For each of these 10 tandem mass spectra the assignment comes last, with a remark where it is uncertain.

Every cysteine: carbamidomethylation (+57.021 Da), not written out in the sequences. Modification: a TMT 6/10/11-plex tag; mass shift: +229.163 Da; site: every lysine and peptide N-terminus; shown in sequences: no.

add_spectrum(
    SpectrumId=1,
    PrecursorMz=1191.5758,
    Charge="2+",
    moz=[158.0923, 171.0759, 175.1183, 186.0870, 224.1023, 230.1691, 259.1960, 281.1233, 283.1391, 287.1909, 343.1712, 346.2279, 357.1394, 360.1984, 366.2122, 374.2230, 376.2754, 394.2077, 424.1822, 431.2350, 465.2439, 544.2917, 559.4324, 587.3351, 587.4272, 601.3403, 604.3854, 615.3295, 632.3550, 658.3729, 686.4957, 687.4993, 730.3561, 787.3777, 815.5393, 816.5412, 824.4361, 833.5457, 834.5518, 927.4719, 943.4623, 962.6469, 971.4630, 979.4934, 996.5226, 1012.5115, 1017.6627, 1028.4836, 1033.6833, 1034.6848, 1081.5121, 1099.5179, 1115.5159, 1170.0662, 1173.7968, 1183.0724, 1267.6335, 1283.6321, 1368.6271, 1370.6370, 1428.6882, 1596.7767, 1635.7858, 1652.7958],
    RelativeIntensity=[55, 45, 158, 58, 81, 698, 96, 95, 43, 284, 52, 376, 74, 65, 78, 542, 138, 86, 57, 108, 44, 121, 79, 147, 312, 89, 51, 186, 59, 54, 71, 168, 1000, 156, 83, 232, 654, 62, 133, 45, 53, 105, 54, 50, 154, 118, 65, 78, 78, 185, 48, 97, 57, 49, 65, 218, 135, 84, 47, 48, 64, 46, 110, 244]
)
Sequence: GSP[Oxidation]GADGP[Oxidation]AGSP[Oxidation]GTP[Oxidation]GPQGIAGQR
Estimated confidence: 0.70
Other candidates: none in contention
Explained peaks: b6 730.3561, tag ion 230.1691, b2 374.2230, a2 346.2279, b1 287.1909, y18 1652.7958, prec-NH3 2+ 1183.0724, b5 615.3295, y1 175.1183, b7 787.3777, y10 996.5226, a5 587.3351, y13 1267.6335, b4 544.2917, y4 431.2350, a1 259.1960, y6 601.3403, b10 1028.4836, int P[Oxidation]GAD 357.1394, y3 360.1984, int QG 186.0870, b11 1115.5159, y1-NH3 158.0923, b9 971.4630, a9 943.4623, y3-NH3 343.1712, y10-NH3 979.4934, b14-H2O 1368.6271, int P[Oxidation]G 171.0759, int GPQ 283.1391

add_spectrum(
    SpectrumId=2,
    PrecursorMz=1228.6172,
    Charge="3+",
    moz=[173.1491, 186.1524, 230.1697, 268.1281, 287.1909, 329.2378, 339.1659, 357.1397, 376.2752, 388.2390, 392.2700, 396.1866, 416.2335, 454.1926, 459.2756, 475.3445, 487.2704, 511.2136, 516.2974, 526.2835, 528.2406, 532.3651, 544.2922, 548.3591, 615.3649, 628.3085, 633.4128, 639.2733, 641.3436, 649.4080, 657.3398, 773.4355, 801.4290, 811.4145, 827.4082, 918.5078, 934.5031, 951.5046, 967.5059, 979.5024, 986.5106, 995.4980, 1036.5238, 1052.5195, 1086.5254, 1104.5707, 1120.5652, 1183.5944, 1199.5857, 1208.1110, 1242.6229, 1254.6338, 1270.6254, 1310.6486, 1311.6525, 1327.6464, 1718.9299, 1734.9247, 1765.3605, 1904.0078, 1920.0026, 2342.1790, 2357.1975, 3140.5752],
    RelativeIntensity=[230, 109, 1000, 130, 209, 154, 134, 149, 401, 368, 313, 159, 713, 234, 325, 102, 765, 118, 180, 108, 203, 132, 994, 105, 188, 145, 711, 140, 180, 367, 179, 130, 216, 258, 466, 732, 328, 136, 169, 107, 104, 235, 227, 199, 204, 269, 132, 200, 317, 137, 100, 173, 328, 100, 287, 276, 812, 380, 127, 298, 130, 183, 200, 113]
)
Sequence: GEAGP[Oxidation]P[Oxidation]GPAGFAGP[Oxidation]P[Oxidation]GADGQP[Oxidation]GAKGEP[Oxidation]GDTGVK
Estimated confidence: 0.25
Other candidates: GEAGPP[Oxidation]GP[Oxidation]AGFAGP[Oxidation]P[Oxidation]GADGQP[Oxidation]GAKGEP[Oxidation]GDTGVK (0.05)
Explained peaks, taking the likeliest candidate: tag ion 230.1697, b4 544.2922, b3 487.2704, y7 918.5078, b2 416.2335, y4 633.4128, b7 827.4082, y1 376.2752, a2 388.2390, b12 1270.6254, a3 459.2756, b11 1199.5857, b13 1327.6464, y9 1104.5707, b9 995.4980, b1 287.1909, y20 2357.1975, b10 1052.5195, int AKGE 615.3649, a4 516.2974, b5 657.3398, a9 967.5059, int P[Oxidation]GPAG 396.1866, int P[Oxidation]GAD 357.1397, int P[Oxidation]GPA 339.1659, y3 532.3651, int P[Oxidation]GP 268.1281, y29 3140.5752, b4-H2O 526.2835, y2 475.3445, a12 1242.6229

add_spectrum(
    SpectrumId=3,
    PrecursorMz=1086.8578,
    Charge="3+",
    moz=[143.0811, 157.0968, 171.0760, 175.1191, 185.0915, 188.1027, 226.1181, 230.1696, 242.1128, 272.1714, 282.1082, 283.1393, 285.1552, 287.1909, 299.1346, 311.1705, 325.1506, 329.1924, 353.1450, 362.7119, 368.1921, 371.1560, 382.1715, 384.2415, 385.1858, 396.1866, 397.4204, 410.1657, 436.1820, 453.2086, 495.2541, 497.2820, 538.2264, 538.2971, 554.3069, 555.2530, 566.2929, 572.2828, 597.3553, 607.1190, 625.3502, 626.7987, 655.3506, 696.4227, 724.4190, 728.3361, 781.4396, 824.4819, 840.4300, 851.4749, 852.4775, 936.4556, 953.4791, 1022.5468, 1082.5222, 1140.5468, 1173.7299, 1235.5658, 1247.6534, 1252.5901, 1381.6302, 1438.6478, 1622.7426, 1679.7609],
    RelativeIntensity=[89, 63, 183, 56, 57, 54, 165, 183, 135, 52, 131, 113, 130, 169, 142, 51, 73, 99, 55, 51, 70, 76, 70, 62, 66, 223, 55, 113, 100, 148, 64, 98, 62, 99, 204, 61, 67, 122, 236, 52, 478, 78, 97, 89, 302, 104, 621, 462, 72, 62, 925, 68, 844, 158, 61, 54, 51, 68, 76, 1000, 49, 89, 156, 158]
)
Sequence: GPP[Oxidation]GAVGAP[Oxidation]GPQGFQGP[Oxidation]AGEP[Oxidation]GEP[Oxidation]GQTGPAGPR
Estimated confidence: 0.70
Other candidates: none in contention
Explained peaks: y13 1252.5901, b8 852.4775, y10 953.4791, b7 781.4396, b5 625.3502, a8 824.4819, b6 724.4190, a5 597.3553, int P[Oxidation]GPQ 396.1866, int P[Oxidation]G 171.0760, tag ion 230.1696, b1 287.1909, int PQ 226.1181, b10 1022.5468, y18 1679.7609, y17 1622.7426, int P[Oxidation]GPQG 453.2086, int QGP[Oxidation] 299.1346, int P[Oxidation]GA 242.1128, int GAVG 285.1552, int GPQ 283.1393, y3 329.1924, y5 497.2820, y7 655.3506, y15 1438.6478, int P[Oxidation]G-CO 143.0811, a6 696.4227, y13 2+ 626.7987, int P[Oxidation]AGE 371.1560, b12 1247.6534, y9 840.4300, y10-NH3 936.4556, y13-NH3 1235.5658, int PP[Oxidation]GAVG 495.2541, int VG 157.0968, b2 384.2415, y11 1082.5222, int AP[Oxidation] 185.0915, y1 175.1191, y2 272.1714, y14 1381.6302

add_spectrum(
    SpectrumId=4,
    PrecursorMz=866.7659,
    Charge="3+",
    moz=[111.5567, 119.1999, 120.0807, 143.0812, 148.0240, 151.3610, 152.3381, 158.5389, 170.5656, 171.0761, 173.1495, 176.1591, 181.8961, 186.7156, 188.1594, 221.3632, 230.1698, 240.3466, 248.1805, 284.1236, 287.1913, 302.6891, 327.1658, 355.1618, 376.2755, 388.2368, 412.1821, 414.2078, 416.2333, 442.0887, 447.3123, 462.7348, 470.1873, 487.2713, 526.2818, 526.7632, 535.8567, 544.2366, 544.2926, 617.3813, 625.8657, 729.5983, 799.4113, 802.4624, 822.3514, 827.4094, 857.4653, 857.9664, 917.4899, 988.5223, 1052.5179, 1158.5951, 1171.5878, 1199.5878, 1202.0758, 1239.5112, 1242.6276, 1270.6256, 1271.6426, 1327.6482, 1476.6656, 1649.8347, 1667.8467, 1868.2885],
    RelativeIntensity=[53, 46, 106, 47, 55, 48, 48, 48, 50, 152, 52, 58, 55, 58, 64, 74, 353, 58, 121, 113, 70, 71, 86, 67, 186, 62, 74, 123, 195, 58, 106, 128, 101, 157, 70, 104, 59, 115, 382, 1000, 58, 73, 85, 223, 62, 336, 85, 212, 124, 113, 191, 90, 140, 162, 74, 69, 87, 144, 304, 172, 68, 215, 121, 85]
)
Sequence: GEAGP[Oxidation]P[Oxidation]GPAGFAGP[Oxidation]P[Oxidation]GADGQP[Oxidation]GAK
Estimated confidence: 0.75
Other candidates: none in contention
Explained peaks: y4 617.3813, b4 544.2926, tag ion 230.1698, b7 827.4094, y11 1271.6426, y6 802.4624, b2 416.2333, b10 1052.5179, y1 376.2755, b13 1327.6482, b11 1199.5878, b3 487.2713, int GP[Oxidation] 171.0761, b12 1270.6256, a11 1171.5878, y7 917.4899, int GP[Oxidation]P[Oxidation] 284.1236, y8 988.5223, y2 447.3123, imm(F) 120.0807, int P[Oxidation]P[Oxidation]GAD 470.1873, y10 1158.5951, a12 1242.6276, a7 799.4113, b1 287.1913, b4-H2O 526.2818, int AGP[Oxidation]P[Oxidation] 355.1618, a2 388.2368, int GP[Oxidation]-CO 143.0812

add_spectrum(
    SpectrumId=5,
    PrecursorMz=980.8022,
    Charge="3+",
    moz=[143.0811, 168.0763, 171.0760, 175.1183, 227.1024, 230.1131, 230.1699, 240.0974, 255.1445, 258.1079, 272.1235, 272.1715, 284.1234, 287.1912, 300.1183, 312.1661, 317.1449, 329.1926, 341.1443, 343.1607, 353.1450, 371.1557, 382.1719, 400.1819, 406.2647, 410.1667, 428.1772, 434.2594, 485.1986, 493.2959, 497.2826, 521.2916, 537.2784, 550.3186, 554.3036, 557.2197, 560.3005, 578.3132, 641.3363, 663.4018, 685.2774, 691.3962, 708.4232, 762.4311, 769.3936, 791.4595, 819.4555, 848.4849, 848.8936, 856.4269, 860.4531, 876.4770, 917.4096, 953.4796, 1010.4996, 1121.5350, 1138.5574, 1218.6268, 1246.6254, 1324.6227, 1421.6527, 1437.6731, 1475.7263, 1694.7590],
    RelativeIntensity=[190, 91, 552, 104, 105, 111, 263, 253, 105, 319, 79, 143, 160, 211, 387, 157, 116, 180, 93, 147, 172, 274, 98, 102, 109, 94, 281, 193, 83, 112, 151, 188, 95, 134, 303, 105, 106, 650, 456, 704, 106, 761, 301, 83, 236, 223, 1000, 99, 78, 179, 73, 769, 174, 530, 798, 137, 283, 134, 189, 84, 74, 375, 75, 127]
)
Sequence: GFSGLQGP[Oxidation]P[Oxidation]GSP[Oxidation]GSP[Oxidation]GEQGPSGASGPAGPR
Estimated confidence: 0.70
Other candidates: none in contention
Explained peaks: b6 819.4555, y12 1010.4996, b7 876.4770, b5 691.3962, a5 663.4018, b4 578.3132, int GP[Oxidation] 171.0760, y11 953.4796, y7 641.3363, int P[Oxidation]GE 300.1183, y16 1437.6731, int EQ 258.1079, y6 554.3036, y13 1138.5574, int P[Oxidation]GEQ 428.1772, int P[Oxidation]P[Oxidation]GS 371.1557, tag ion 230.1699, int EQ-H2O 240.0974, y9 769.3936, a6 791.4595, b1 287.1912, b2 434.2594, int GP[Oxidation]-CO 143.0811, b11 1246.6254, b3 521.2916, y3 329.1926, y10 856.4269, int GP[Oxidation]P[Oxidation] 284.1234, y3-NH3 312.1661, y5 497.2826, y2 272.1715, y13-NH3 1121.5350, a11 1218.6268, a4 550.3186, y19 1694.7590, a3 493.2959, int EQ-CO 230.1131, a2 406.2647, b4-H2O 560.3005, int P[Oxidation]P[Oxidation] 227.1024, int P[Oxidation]GSP[Oxidation]GE 557.2197, y2-NH3 255.1445, y1 175.1183, int PSGAS 400.1819, a7 848.4849, y6-NH3 537.2784, int GP[Oxidation]P[Oxidation]G 341.1443, y15 1324.6227, int P[Oxidation]GEQG 485.1986

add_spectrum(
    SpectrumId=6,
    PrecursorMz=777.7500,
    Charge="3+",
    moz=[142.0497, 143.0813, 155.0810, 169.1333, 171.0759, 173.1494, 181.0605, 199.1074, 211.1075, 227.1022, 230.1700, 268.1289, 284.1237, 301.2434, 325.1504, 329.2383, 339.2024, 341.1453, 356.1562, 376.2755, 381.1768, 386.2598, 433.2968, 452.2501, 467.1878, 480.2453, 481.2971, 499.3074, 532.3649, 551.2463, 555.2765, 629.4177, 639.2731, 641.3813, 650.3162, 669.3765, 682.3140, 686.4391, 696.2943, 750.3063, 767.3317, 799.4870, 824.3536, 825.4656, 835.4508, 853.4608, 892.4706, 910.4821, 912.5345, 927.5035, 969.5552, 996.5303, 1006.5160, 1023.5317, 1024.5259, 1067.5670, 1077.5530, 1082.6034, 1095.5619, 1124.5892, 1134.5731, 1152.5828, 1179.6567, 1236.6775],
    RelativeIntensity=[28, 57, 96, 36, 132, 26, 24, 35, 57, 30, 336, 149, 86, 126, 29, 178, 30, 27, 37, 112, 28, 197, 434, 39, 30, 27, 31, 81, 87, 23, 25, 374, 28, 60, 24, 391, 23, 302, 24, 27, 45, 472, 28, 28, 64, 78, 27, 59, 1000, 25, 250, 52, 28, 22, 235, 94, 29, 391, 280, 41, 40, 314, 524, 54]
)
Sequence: VGP[Oxidation]P[Oxidation]GPSGNAGPP[Oxidation]GP[Oxidation]P[Oxidation]GPVGK
Estimated confidence: 0.75
Other candidates: none in contention
Explained peaks: y7 912.5345, y10 1179.6567, y6 799.4870, y2 433.2968, y9 1082.6034, b5 669.3765, y4 629.4177, tag ion 230.1700, b11 1152.5828, y5 686.4391, b10 1095.5619, y8 969.5552, b9 1024.5259, b2 386.2598, b1 329.2383, int P[Oxidation]GP 268.1289, int GP[Oxidation] 171.0759, a1 301.2434, y1 376.2755, int GP 155.0810, a10 1067.5670, y3 532.3649, int GP[Oxidation]P[Oxidation] 284.1237, b3 499.3074, b7 853.4608, b7-H2O 835.4508, a5 641.3813, b8 910.4821, int PP[Oxidation] 211.1075, int GP[Oxidation]-CO 143.0813, y11 1236.6775, a9 996.5303, a11 1124.5892, b11-H2O 1134.5731, int PSGN 356.1562, int P[Oxidation]P[Oxidation]-CO 199.1074, b3-H2O 481.2971, int P[Oxidation]P[Oxidation] 227.1022, int GPP[Oxidation]G 325.1504, b10-H2O 1077.5530, int P[Oxidation]P[Oxidation]GP 381.1768, a7 825.4656, b9-H2O 1006.5160, int P[Oxidation]P[Oxidation]GPV 480.2453, int GP[Oxidation]P[Oxidation]G 341.1453, b8-H2O 892.4706, int PP[Oxidation]GP[Oxidation]P[Oxidation]G 551.2463

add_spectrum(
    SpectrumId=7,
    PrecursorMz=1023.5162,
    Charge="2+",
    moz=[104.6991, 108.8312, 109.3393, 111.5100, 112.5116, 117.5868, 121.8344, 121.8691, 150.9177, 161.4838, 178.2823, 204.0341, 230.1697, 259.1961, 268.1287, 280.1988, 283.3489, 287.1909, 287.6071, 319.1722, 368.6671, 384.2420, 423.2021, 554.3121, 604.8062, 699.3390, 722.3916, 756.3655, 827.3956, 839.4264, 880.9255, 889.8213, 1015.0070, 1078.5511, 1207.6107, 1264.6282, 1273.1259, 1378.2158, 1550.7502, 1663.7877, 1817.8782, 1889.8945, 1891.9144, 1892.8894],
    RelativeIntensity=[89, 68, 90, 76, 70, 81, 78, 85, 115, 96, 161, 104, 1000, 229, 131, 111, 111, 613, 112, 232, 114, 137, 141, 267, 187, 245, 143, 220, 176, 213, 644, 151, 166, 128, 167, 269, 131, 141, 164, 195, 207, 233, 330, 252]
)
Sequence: GPP[Oxidation]GPMGPP[Oxidation]GLAGPPGESGR
Estimated confidence: 0.35
Other candidates: none in contention
Explained peaks: tag ion 230.1697, b1 287.1909, y14 1264.6282, b4 554.3121, y7 699.3390, y3 319.1722, a1 259.1961, y8 756.3655, b7 839.4264, y9 827.3956, y13 1207.6107, prec-NH3 2+ 1015.0070, b2 384.2420, int PP[Oxidation]G 268.1287

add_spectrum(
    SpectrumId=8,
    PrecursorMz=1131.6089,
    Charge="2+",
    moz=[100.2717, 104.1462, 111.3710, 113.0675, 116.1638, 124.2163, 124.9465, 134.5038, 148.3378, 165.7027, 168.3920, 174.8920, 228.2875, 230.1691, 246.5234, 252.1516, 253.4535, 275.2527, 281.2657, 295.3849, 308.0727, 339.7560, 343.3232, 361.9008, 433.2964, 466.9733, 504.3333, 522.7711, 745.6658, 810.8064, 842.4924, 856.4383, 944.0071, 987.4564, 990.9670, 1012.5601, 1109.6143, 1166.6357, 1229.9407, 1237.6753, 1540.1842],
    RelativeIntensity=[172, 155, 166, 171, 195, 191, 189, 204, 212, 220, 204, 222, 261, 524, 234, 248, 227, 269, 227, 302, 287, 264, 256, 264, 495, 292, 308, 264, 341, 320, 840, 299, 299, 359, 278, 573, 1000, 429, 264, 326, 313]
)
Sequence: TGP[Oxidation]P[Oxidation]GPSGIAGPP[Oxidation]GPP[Oxidation]GAAGK
Estimated confidence: 0.20
Other candidates: TGPP[Oxidation]GP[Oxidation]SGIAGPP[Oxidation]GPP[Oxidation]GAAGK (0.15)
Explained peaks, taking the likeliest candidate: y10 1109.6143, y7 842.4924, y9 1012.5601, tag ion 230.1691, y2 433.2964, y11 1166.6357, y12 1237.6753, y3 504.3333

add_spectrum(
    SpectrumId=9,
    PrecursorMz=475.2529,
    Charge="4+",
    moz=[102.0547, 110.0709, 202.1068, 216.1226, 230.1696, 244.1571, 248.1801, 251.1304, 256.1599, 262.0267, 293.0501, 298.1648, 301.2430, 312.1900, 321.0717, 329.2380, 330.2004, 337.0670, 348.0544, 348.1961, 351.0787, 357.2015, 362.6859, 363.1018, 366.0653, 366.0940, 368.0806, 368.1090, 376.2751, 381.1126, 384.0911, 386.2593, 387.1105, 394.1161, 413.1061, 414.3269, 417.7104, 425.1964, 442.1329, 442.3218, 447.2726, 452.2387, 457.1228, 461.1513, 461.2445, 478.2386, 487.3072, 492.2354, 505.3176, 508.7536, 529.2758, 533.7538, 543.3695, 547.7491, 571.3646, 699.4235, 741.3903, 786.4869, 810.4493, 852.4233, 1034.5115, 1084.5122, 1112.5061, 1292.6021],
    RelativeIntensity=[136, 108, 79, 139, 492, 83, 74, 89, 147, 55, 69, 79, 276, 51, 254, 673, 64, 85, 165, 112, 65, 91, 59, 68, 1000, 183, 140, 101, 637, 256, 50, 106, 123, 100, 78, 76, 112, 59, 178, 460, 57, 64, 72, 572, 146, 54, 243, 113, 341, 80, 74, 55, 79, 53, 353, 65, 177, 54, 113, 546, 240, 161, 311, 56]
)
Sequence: VIEEQMEPALEK plus an aluminium ion in place of three protons (+23.958 Da), site not determined
Estimated confidence: 0.90
Other candidates: none in contention
Explained peaks: b1 329.2380, y1 376.2751, b5 852.4233, tag ion 230.1696, b2 442.3218, y2 505.3176, b7 1112.5061, a1 301.2430, y2-H2O 487.3072, a7 1084.5122, imm(E) 102.0547, y2-H2O 2+ 244.1571, a2 414.3269, y5 786.4869

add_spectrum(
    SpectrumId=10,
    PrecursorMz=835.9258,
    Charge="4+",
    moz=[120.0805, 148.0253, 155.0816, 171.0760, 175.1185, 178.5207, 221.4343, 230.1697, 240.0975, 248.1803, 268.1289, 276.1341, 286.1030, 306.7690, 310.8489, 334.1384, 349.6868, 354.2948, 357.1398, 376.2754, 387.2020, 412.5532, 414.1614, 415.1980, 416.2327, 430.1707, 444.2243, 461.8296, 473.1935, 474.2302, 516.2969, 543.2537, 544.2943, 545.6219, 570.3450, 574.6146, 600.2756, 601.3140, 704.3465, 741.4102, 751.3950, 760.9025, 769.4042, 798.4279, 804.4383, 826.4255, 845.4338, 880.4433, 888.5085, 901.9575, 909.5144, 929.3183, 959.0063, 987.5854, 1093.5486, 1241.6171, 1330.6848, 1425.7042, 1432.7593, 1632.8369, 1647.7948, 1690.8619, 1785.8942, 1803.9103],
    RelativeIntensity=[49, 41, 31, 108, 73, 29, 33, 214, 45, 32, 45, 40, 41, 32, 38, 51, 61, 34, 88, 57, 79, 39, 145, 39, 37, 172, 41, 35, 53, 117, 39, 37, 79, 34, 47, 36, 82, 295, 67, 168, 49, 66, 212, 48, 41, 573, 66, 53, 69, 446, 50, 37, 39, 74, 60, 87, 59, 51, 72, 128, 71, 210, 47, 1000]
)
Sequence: GEQGPAGPP[Oxidation]GFQGLP[Oxidation]GP[Oxidation]SGTTGEVGKP[Oxidation]GER
Estimated confidence: 0.70
Other candidates: none in contention
Explained peaks: b7 826.4255, y16 2+ 901.9575, b4 601.3140, tag ion 230.1697, b6 769.4042, a6 741.4102, y14 1632.8369, y4 474.2302, int P[Oxidation]G 171.0760, int PP[Oxidation]GFQG 600.2756, b3 544.2943, y7 987.5854, y1 175.1185, y12 1432.7593, y6 888.5085, y15 2+ 845.4338, b10 1093.5486, b13 1425.7042, imm(F) 120.0805, b6-H2O 751.3950, a7 798.4279, y16-NH3 1785.8942, int GPP[Oxidation] 268.1289, int FQ 276.1341, int PP[Oxidation]GF 415.1980, a3 516.2969, int PP[Oxidation]GFQ 543.2537, b2 416.2327, int GP 155.0816

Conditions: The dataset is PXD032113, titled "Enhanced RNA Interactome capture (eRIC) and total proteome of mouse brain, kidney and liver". Organism of origin: Mus musculus. Ex vivo enhanced RNA interactome capture (eRIC) was used to define the RNA-bound proteomes of mouse brain, kidney and liver, comparing UV-crosslinked organ cryosections with non-crosslinked controls and with the total proteome input. Organ cryosections UV-crosslinked (254 nm) or not, lysed, poly(A) RNPs captured on LNA2.T beads and RNase-eluted; SP3 digestion, TMT10plex labelling, high-pH fractionation; nano-LC C18 on Orbitrap Fusion Lumos, positive DDA. The protein sample was treated with trypsin for digestion. MS instrument: Orbitrap Fusion Lumos.